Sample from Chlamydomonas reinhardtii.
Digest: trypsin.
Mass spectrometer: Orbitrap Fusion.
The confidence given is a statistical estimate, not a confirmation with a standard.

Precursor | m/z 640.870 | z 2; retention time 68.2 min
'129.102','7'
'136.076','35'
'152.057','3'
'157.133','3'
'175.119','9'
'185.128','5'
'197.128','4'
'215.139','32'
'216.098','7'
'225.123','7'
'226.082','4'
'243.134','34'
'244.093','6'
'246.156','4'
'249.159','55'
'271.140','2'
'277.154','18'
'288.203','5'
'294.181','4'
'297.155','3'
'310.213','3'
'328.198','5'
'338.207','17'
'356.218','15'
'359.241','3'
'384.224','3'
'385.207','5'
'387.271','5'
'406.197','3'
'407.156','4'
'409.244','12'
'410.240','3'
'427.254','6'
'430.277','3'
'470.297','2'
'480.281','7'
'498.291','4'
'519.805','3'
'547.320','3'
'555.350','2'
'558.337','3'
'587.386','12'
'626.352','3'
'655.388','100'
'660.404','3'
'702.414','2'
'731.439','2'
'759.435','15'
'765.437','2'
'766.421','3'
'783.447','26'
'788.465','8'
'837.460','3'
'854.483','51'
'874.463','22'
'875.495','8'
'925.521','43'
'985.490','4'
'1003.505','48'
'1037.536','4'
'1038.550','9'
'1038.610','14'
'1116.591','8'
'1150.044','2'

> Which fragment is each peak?
157.13 internal LA-CO, 175.12 y(1), 185.13 internal LA, 215.14 a(2), 225.12 b(2)-H2O, 243.13 b(2), 246.16 y(2), 271.14 internal AAQ, 297.16 internal AQP, 328.20 y(6)^2+, 338.21 b(3)-H2O, 356.22 b(3), 359.24 y(3), 384.22 internal LAAQ, 409.24 b(4)-H2O, 410.24 internal PQAL, 427.25 b(4), 430.28 y(4), 470.30 a(5), 480.28 b(5)-H2O, 498.29 b(5), 519.81 y(10)^2+, 558.34 y(5), 626.35 b(6), 655.39 y(6), 766.42 y(7)-NH3, 783.45 y(7), 837.46 y(8)-NH3, 854.48 y(8), 925.52 y(9), 1038.61 y(10)

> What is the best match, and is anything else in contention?
ELLAAQPQALAR
P(correct): 99%
Close rivals: nothing close

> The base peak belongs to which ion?
m/z 655.388, ion y(6), the last 6 residues (PQALAR), charge 1+.